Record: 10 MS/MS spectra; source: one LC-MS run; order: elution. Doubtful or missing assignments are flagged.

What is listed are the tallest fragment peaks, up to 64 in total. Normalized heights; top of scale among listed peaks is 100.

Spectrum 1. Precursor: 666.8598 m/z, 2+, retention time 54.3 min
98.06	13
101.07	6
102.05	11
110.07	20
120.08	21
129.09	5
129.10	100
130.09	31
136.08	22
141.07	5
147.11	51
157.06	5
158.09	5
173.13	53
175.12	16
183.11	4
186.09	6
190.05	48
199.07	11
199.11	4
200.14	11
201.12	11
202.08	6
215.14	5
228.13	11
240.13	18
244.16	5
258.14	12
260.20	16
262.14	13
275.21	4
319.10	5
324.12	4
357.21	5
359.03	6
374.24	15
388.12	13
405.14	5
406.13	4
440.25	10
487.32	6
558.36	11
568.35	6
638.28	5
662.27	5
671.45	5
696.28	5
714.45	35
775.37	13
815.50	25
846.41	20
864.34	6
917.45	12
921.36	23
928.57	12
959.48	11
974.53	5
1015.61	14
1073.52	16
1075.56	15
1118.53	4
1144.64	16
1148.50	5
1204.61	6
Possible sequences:
1. KETC[Propionamide]EIAINIK (prob. 0.75)
Peak identities: 102.05 -> imm E | 129.10 -> y1-H2O | 130.09 -> y1-NH3 | 147.11 -> y1 | 240.13 -> b2-H2O | 258.14 -> b2 | 260.20 -> y2 | 357.21 -> y3-NH3 | 374.24 -> y3 | 405.14 -> int ETC[Propionamide] | 487.32 -> y4 | 558.36 -> y5 | 662.27 -> b5 | 671.45 -> y6 | 775.37 -> b6 | 846.41 -> b7 | 959.48 -> b8 | 974.53 -> y8 | 1073.52 -> b9 | 1075.56 -> y9 | 1204.61 -> y10

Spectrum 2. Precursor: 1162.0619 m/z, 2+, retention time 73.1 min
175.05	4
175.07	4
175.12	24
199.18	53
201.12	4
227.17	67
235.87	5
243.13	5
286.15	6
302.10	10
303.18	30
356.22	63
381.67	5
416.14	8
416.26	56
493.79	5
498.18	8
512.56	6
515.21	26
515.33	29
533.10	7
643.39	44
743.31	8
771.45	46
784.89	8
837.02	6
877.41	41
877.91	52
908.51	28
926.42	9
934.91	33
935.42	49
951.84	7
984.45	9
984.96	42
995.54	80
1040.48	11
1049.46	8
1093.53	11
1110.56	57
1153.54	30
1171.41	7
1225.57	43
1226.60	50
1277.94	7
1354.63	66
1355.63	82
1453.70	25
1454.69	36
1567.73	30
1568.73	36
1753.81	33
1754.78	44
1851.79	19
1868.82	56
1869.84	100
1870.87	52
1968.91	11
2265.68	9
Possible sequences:
1. IIEVN[Deamidated]GENVEDDSHQQVIQR (prob. 0.95)
Peak identities: 175.12 -> y1 | 199.18 -> a2 | 227.17 -> b2 | 243.13 -> int IE | 286.15 -> y2-NH3 | 302.10 -> int N[Deamidated]GE | 303.18 -> y2 | 356.22 -> b3 | 416.14 -> int N[Deamidated]GEN | 416.26 -> y3 | 515.33 -> y4 | 643.39 -> y5 | 771.45 -> y6 | 877.41 -> y15++ | 877.91 -> y15++ M+1 | 908.51 -> y7 | 926.42 -> y16-NH3++ | 934.91 -> y16++ | 935.42 -> y16++ M+1 | 984.45 -> y17++ | 995.54 -> y8 | 1093.53 -> y9-NH3 | 1110.56 -> y9 | 1153.54 -> precursor-NH3++ | 1225.57 -> y10 | 1354.63 -> y11 | 1355.63 -> y11 M+1 | 1453.70 -> y12 | 1454.69 -> y12 M+1 | 1567.73 -> y13 | 1568.73 -> y13 M+1 | 1753.81 -> y15 | 1851.79 -> y16-NH3 | 1868.82 -> y16 | 1869.84 -> y16 M+1

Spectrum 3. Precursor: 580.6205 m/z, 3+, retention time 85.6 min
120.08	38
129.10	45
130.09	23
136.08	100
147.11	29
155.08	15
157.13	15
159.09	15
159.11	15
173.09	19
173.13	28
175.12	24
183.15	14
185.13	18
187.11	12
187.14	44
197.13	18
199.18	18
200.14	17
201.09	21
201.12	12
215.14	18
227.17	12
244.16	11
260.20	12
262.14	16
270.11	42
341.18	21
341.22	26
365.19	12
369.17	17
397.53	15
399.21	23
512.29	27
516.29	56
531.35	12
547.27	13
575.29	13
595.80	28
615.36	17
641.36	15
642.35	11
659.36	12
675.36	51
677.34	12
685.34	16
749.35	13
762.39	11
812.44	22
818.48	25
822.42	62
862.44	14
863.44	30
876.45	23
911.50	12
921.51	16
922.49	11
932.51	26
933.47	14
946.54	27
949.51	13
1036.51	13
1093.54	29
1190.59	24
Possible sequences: unassigned

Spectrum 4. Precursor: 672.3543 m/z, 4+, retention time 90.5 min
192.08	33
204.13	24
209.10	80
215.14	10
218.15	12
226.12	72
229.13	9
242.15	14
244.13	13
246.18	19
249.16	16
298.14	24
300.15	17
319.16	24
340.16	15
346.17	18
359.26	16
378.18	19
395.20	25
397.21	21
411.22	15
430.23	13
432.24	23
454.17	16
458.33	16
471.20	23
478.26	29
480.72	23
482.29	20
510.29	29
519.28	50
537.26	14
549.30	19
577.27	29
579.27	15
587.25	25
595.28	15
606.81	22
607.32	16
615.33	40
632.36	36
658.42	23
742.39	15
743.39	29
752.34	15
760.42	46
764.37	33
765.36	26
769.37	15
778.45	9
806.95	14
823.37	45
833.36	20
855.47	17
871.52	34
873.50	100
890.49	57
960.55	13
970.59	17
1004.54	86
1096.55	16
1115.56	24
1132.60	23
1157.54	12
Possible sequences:
1. AHN[Deamidated]GLTPMHLAAQEDKVNVAEVLVK selected as M+1 (prob. 0.90)
Peak identities: 209.10 -> b2 | 246.18 -> y2 | 300.15 -> int VAE | 359.26 -> y3 | 458.33 -> y4 | 480.72 -> b9++ | 537.26 -> b10++ | 577.27 -> b6-H2O | 595.28 -> b6 | 658.42 -> y6 | 806.95 -> y15++ | 823.37 -> b8 | 871.52 -> y8 | 970.59 -> y9

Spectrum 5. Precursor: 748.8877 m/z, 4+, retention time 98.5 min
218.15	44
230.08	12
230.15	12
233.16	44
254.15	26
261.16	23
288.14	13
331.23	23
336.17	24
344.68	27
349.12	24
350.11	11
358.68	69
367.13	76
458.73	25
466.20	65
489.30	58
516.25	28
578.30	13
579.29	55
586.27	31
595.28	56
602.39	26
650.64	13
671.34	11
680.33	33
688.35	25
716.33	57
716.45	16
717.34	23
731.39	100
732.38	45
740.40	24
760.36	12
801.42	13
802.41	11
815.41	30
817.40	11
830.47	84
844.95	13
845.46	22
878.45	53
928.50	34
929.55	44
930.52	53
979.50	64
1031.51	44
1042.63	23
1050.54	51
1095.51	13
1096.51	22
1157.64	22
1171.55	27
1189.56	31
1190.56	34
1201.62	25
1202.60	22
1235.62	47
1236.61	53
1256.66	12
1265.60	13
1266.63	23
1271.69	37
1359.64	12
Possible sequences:
1. DNHVLHVTDTGIGMTKNDLVNNLGTIAK selected as M+2 (prob. 0.98)
Peak identities: 218.15 -> y2 | 230.08 -> b2 | 230.15 -> int TK | 331.23 -> y3 | 349.12 -> b3-H2O | 350.11 -> b3-NH3 | 358.68 -> b6++ | 367.13 -> b3 | 458.73 -> b8++ | 466.20 -> b4 | 489.30 -> y5 | 516.25 -> b9++ | 579.29 -> b5 | 586.27 -> b11-H2O++ | 595.28 -> b11++ | 602.39 -> y6 | 680.33 -> b13++ | 815.41 -> b7 | 830.47 -> y8 | 844.95 -> y16++ | 845.46 -> y16++ M+1 | 929.55 -> y9 | 1042.63 -> y10 | 1157.64 -> y11 | 1171.55 -> b11-H2O | 1189.56 -> b11 | 1190.56 -> b11 M+1 | 1271.69 -> y12

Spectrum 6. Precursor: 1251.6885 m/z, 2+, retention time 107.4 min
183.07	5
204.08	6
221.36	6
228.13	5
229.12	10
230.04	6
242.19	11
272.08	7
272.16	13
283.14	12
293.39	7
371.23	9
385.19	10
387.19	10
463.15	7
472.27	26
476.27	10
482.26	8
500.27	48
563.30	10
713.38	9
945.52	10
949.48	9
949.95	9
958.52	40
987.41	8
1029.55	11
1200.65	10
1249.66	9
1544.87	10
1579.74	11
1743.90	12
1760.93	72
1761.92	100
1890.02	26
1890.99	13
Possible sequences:
1. VETGIIKPGMVVTFAPANISTEVK selected as M+1 (prob. 0.90)
Peak identities: 229.12 -> b2 | 272.16 -> int TGI | 283.14 -> int PAN | 385.19 -> int PGMV | 387.19 -> b4 | 472.27 -> a5 | 476.27 -> y4 | 482.26 -> b5-H2O | 500.27 -> b5 | 563.30 -> y5 | 958.52 -> y9 | 1029.55 -> y10 | 1743.90 -> y17-NH3 | 1760.93 -> y17 | 1761.92 -> y17 M+1

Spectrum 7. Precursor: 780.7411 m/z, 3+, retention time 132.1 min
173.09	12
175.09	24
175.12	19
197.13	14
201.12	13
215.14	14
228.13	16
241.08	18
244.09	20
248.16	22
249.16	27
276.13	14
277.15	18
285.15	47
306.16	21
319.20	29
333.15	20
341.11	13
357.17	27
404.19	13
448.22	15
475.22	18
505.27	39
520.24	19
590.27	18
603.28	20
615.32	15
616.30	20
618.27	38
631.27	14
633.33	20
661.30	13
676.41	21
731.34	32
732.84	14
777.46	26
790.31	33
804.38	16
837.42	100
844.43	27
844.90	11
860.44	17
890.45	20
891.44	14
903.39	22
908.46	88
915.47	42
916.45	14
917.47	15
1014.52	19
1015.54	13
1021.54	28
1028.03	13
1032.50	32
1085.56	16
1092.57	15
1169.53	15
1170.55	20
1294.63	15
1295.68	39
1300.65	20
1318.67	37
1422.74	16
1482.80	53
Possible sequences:
1. GVQYLNEIKDSAIAGFQWATK selected as M+1 (prob. 0.99)
Peak identities: 248.16 -> y2 | 276.13 -> int AGF | 285.15 -> b3 | 319.20 -> y3 | 333.15 -> int GFQ | 357.17 -> int LNE | 404.19 -> int AGFQ | 448.22 -> b4 | 505.27 -> y4 | 520.24 -> int YLNE | 615.32 -> y5-H2O | 616.30 -> y5-NH3 | 633.33 -> y5 | 804.38 -> b7 | 837.42 -> y7 | 890.45 -> y8-H2O | 891.44 -> y8-NH3 | 908.46 -> y8 | 917.47 -> b8 | 1021.54 -> y9 | 1028.03 -> y18++ | 1092.57 -> y10 | 1294.63 -> y12 | 1300.65 -> b12-H2O | 1318.67 -> b12 | 1422.74 -> y13

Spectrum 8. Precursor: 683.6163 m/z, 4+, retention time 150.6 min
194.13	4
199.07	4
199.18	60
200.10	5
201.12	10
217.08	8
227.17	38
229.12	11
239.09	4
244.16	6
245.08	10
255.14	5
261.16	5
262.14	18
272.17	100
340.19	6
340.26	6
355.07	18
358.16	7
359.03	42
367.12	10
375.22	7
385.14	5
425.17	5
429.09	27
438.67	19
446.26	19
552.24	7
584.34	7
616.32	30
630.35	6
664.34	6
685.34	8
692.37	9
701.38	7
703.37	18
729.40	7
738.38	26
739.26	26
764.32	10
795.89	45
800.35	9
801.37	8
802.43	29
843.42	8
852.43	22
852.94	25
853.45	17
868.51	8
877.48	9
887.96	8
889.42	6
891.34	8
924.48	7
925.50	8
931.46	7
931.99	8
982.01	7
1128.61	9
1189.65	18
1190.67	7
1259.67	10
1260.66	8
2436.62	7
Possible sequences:
1. ILLLDEATSALDSESEKLVQEALDK selected as M+1 (prob. 0.99)
Peak identities: 199.18 -> a2 | 227.17 -> b2 | 262.14 -> y2 | 340.26 -> b3 | 358.16 -> int LDE | 375.22 -> y3 | 446.26 -> y4 | 630.35 -> y11++ | 685.34 -> y6-H2O | 703.37 -> y6 | 738.38 -> y13++ | 795.89 -> y14++ | 802.43 -> y7 | 843.42 -> y15-H2O++ | 852.43 -> y15++ | 852.94 -> y15++ M+1 | 887.96 -> y16++ | 931.46 -> y17++ | 982.01 -> y18++ | 1259.67 -> y11

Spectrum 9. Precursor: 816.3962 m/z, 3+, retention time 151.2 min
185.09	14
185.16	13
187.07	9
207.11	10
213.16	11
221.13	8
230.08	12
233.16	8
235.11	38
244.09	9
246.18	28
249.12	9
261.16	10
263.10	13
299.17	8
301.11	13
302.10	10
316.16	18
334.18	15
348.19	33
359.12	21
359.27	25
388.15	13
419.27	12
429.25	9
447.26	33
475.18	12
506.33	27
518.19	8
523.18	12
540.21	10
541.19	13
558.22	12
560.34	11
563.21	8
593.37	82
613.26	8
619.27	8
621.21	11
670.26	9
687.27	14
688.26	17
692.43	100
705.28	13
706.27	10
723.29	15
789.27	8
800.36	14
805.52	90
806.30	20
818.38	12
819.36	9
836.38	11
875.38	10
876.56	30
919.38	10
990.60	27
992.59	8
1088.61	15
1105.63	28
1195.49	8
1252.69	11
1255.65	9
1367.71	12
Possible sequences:
1. STNGDTFLGGEDFDNALVSFLVK selected as M+1 (prob. 0.99)
Peak identities: 185.16 -> int LV-CO | 187.07 -> int GE | 207.11 -> int SF-CO | 213.16 -> int LV | 221.13 -> int TF-CO | 230.08 -> int DN | 233.16 -> int FL-CO | 235.11 -> int SF | 244.09 -> int GGE | 246.18 -> y2 | 249.12 -> int TF | 261.16 -> int FL | 263.10 -> int DF | 299.17 -> int NAL | 301.11 -> int DNA | 302.10 -> int GED | 316.16 -> int VSF-H2O | 334.18 -> int VSF | 348.19 -> int SFL | 359.12 -> int GGED | 359.27 -> y3 | 388.15 -> int TNGD | 447.26 -> int LVSF | 475.18 -> b5 | 506.33 -> y4 | 558.22 -> b6-H2O | 593.37 -> y5 | 692.43 -> y6 | 705.28 -> b7-H2O | 706.27 -> b7-NH3 | 723.29 -> b7 | 805.52 -> y7 | 818.38 -> b8-H2O | 819.36 -> b8-NH3 | 836.38 -> b8 | 875.38 -> b9-H2O | 876.56 -> y8 | 990.60 -> y9 | 1088.61 -> y10-NH3 | 1105.63 -> y10 | 1252.69 -> y11 | 1367.71 -> y12

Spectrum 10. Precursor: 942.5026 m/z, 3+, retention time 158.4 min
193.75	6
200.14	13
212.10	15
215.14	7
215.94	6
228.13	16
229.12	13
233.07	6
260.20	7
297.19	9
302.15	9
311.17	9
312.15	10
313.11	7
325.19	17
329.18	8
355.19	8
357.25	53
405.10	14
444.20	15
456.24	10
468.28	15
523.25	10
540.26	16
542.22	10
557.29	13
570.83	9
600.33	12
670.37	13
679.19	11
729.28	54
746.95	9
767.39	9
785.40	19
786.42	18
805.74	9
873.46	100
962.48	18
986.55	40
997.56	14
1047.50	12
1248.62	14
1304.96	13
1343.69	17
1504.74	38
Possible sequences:
1. NLTDLIDLVPNLC[Carbamidomethyl]EDLLSSVDQPLK selected as M+1 (prob. 0.85)
Peak identities: 200.14 -> a2 | 212.10 -> int PN | 215.14 -> int LT | 228.13 -> b2 | 229.12 -> int DL | 260.20 -> y2 | 311.17 -> b3-H2O | 312.15 -> b3-NH3 | 325.19 -> int PNL | 329.18 -> b3 | 357.25 -> y3 | 405.10 -> int C[Carbamidomethyl]ED | 468.28 -> y4-NH3 | 540.26 -> b5-NH3 | 557.29 -> b5 | 600.33 -> y5 | 670.37 -> b6 | 767.39 -> b7-H2O | 785.40 -> b7 | 873.46 -> y8 | 986.55 -> y9 | 997.56 -> b9 | 1343.69 -> y12

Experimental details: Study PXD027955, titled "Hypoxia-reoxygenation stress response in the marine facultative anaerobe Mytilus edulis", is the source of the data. The sample was prepared from Mytilus edulis. Proteolytic enzyme: trypsin. Note that the instrument was Q Exactive.